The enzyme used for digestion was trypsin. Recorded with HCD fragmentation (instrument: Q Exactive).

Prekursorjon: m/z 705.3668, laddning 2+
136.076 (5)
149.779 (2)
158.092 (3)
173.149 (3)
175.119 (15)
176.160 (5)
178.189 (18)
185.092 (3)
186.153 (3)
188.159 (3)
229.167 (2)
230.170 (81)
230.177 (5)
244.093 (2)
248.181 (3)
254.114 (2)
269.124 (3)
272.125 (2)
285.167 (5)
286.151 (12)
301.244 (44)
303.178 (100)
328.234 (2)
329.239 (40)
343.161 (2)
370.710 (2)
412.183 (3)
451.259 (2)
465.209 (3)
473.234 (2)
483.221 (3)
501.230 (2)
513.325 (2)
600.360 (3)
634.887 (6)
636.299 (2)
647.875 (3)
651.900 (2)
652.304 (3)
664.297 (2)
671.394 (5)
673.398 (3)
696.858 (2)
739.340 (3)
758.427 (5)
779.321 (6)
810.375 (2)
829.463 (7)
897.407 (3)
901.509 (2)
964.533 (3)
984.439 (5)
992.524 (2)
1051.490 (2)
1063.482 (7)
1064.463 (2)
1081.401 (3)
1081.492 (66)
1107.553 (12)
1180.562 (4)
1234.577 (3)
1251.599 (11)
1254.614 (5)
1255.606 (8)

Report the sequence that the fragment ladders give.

The precursor, m/z 705.3668 with charge state 2+, has neutral mass 1408.719 Da.

For the y series, read from the C-terminus and start from water plus a proton (19.018):
y1 175.119: +156.101 = R
y2 303.178: +128.059 = Q
y? 652.304: +349.126 = perhaps W + Y (order unknown)
y? 739.340: +87.036 = S
y? 810.375: +71.035 = A
y? 897.407: +87.032 = S
y? 984.439: +87.032 = S
y? 1081.492: +97.053 = P
From the last y ion to the whole peptide (MH+): 328.23 = V with the terminal +229.16

The b series is read from the N-terminus and starts from a proton (1.007):
b1 329.239: +328.232 = V with the terminal +229.16
b3 513.325: +184.086 = perhaps P + S (order unknown)
b4 600.360: +87.035 = S
b5 671.394: +71.034 = A
b6 758.427: +87.033 = S
b7 829.463: +71.036 = A
b8 992.524: +163.061 = Y
b9 1107.553: +115.029 = D
Delta mass, final b ion to full peptide (MH+ minus water): 284.16 = perhaps Q + R (order unknown)

matched_peptide = [TMT6plex]-VPSSASAYDQR; calculated_mass = 1408.715 Da.

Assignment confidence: 0.99
Ion assignments: 136.076: imm(Y), 158.092: y(1)-NH3, 175.119: y(1), 185.092: PS internal, 230.170: cleaved tag, 244.093: DQ internal, 254.114: PSS-H2O internal, 272.125: PSS internal, 285.167: y(2)-H2O, 286.151: y(2)-NH3, 301.244: a(1), 303.178: y(2), 329.239: b(1), 343.161: PSSA internal, 501.230: PSSASA internal, 513.325: b(3), 600.360: b(4), 652.304: y(5), 671.394: b(5), 696.858: prec-NH3^2+, 739.340: y(6), 758.427: b(6), 810.375: y(7), 829.463: b(7), 897.407: y(8), 964.533: a(8), 984.439: y(9), 992.524: b(8), 1063.482: y(10)-H2O, 1064.463: y(10)-NH3, 1081.492: y(10), 1107.553: b(9)